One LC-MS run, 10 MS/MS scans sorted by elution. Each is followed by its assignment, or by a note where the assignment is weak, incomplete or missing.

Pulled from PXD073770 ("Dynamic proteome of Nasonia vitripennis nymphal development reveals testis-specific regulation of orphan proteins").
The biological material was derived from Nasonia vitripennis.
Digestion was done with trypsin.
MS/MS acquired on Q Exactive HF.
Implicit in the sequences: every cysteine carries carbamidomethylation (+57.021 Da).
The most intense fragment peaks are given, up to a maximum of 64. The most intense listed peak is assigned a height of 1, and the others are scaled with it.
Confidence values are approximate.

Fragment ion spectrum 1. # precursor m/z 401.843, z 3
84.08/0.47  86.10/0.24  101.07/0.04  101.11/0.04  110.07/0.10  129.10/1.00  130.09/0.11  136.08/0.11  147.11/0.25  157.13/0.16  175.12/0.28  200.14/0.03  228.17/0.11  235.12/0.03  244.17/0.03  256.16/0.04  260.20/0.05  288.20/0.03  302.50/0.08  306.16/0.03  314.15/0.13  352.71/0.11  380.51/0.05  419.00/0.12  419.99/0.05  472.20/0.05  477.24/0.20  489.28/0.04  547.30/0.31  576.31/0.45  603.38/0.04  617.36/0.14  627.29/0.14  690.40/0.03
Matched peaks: none
Candidate: none found

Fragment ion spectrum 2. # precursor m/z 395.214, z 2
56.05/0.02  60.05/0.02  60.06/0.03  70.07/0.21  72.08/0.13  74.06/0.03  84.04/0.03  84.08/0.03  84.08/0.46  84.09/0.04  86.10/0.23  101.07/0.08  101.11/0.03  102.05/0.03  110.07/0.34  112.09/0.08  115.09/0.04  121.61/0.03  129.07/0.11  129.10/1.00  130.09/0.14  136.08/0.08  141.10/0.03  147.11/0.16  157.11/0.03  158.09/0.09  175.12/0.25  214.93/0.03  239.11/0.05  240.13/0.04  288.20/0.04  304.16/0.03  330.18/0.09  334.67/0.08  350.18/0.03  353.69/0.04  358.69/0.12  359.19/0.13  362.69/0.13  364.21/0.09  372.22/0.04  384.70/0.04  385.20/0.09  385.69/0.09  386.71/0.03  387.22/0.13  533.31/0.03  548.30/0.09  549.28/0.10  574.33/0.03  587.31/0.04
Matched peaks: none
Candidate: unidentified

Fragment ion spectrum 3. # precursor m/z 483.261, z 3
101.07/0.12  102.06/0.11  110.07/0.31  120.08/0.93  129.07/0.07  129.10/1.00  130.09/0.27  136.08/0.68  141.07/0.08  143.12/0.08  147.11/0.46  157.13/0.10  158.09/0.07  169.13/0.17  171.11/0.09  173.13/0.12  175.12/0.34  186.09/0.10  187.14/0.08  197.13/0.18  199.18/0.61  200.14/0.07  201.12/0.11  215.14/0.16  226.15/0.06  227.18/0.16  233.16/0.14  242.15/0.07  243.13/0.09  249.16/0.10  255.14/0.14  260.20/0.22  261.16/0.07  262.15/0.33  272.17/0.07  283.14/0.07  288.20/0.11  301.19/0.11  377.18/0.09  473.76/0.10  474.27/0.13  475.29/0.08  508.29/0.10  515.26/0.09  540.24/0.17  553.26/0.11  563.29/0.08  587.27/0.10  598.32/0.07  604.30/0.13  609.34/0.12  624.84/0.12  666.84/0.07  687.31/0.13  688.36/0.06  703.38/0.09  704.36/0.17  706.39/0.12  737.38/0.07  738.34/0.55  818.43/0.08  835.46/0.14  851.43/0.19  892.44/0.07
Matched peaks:
  175.12 y1
  288.20 y2
  604.30 y5
  703.38 y6
  598.32 b5
  158.09 y1-NH3
  587.27 y5-NH3
  101.07 imm(Q)
  120.08 imm(F)
Candidate: KNQNIFVNDSLR - moderate; or IEDFVIEDNIIK - very weak

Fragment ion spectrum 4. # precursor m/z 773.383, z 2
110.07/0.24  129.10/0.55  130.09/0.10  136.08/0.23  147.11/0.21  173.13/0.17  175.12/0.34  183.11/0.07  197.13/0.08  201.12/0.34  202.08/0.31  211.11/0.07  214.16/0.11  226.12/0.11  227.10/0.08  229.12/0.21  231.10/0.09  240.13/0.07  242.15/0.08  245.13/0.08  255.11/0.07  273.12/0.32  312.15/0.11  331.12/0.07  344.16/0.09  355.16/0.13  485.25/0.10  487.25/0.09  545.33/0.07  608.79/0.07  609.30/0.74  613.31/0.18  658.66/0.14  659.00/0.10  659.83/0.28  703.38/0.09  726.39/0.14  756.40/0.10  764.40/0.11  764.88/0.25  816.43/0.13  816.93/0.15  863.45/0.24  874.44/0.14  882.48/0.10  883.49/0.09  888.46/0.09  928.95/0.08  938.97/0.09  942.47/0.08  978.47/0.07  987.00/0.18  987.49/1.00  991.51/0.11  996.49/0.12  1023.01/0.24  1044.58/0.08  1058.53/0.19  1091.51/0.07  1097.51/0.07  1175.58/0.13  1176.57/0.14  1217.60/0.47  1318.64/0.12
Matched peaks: none
Candidate: unassigned

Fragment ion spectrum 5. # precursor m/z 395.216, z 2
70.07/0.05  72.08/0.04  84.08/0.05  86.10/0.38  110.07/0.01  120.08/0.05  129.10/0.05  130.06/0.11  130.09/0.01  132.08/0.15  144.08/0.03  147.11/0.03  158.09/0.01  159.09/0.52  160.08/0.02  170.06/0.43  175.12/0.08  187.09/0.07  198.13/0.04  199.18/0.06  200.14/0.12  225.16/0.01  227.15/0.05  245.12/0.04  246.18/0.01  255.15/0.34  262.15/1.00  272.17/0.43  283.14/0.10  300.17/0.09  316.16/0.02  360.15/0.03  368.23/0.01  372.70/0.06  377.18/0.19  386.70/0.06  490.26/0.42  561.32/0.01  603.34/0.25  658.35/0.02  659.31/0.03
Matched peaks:
  147.11 y1
  490.26 y5
  603.34 y6
  300.17 b2
  129.10 y1-H2O
  130.09 y1-NH3
  272.17 a2
  386.70 parent-NH3^2
  84.08 imm(K-NH3)
  86.10 imm(L/I)
  159.09 imm(W)
Candidate: WIAGSQK - weak

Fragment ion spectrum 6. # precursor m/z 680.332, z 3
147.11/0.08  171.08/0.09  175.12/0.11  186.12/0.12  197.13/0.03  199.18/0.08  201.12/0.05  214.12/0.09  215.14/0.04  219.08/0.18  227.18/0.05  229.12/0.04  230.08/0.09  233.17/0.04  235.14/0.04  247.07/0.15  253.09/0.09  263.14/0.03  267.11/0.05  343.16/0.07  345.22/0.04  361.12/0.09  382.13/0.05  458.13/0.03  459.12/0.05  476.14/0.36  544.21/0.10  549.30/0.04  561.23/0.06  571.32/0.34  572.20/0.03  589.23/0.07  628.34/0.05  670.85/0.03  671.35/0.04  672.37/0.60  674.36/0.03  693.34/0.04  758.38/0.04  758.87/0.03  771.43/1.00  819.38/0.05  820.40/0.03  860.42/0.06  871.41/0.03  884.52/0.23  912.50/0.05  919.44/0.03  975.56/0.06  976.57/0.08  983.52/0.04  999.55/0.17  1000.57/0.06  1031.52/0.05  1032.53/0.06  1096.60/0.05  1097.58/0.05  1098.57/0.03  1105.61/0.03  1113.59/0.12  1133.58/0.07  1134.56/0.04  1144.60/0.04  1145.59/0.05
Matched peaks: none
Candidate: none found

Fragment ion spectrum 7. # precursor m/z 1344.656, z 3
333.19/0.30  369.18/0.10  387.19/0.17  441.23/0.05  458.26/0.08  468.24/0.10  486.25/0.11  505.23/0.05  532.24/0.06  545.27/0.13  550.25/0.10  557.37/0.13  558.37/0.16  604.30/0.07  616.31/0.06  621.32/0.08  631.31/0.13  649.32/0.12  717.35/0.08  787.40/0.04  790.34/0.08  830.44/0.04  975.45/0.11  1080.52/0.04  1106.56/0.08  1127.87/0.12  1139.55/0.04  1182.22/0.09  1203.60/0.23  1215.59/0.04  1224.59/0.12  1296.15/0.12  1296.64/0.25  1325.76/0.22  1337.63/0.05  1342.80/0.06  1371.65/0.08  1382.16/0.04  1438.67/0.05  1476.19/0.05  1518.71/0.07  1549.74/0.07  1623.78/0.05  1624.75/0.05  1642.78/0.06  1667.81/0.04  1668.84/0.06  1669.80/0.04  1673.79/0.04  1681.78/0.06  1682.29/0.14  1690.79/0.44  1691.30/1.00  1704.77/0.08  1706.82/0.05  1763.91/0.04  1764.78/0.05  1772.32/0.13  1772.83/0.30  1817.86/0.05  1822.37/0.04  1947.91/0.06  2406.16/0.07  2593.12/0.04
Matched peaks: none
Candidate: no confident match

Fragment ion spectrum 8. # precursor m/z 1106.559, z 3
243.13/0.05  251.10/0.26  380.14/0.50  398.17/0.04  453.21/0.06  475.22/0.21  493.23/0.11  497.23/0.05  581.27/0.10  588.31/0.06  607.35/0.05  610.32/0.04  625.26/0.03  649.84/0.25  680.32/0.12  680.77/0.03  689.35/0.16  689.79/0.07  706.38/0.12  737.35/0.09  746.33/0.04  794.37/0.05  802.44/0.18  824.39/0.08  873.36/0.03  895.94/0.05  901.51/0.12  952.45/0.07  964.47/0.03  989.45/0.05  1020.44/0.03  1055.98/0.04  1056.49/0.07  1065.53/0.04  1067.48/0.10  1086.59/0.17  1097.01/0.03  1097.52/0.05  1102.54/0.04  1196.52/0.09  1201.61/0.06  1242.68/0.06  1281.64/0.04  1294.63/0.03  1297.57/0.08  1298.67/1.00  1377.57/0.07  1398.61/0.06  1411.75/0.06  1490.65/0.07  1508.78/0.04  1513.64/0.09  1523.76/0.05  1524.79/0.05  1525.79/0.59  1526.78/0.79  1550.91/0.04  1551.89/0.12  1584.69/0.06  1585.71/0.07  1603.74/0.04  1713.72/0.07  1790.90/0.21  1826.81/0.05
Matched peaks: none
Candidate: no reliable match
Part of the spectrum fits: MTVAHM[Oxidation]WFDNQIIEADTTEDQSGVQYDR (3+), giving y3 453.21, y4 581.27, y6 737.35, y7 824.39, y8 952.45, b8 1020.44, y9 1067.48, y10 1196.52, y11 1297.57, b11 1377.57, y12 1398.61, b12 1490.65, y13 1513.64, b13 1603.74, y15 1713.72, y16 1826.81

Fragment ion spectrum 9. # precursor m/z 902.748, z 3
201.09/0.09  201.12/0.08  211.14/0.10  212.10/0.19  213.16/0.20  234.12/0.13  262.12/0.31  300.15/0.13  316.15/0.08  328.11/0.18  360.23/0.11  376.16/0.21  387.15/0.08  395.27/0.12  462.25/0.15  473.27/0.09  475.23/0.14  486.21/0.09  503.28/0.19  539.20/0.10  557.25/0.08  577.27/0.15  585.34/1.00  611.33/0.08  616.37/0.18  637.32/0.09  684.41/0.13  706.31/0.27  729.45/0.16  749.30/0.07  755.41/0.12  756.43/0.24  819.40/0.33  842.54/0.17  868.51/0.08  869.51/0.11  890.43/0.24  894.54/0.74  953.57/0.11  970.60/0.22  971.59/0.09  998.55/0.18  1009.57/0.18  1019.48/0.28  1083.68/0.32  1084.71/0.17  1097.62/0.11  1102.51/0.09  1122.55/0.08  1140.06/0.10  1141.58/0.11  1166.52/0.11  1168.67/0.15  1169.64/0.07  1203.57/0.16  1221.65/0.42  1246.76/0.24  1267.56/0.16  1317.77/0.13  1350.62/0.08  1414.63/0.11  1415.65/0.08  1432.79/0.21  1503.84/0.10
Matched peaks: none
Candidate: unknown
Part of the spectrum fits: VLLSICSLLCDPNPDDPLVPEIAR (3+), giving b2 213.16, y5 585.34, y6 684.41, y8 894.54, y9 1009.57, y11 1221.65

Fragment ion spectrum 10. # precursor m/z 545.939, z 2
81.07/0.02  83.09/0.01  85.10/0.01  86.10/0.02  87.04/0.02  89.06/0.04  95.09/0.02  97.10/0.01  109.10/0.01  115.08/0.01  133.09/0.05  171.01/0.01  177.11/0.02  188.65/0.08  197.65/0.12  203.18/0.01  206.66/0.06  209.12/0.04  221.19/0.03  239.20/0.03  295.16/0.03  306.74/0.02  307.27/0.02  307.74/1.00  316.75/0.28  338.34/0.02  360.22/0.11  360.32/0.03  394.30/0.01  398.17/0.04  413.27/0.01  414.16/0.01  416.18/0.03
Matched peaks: none
Candidate: no confident match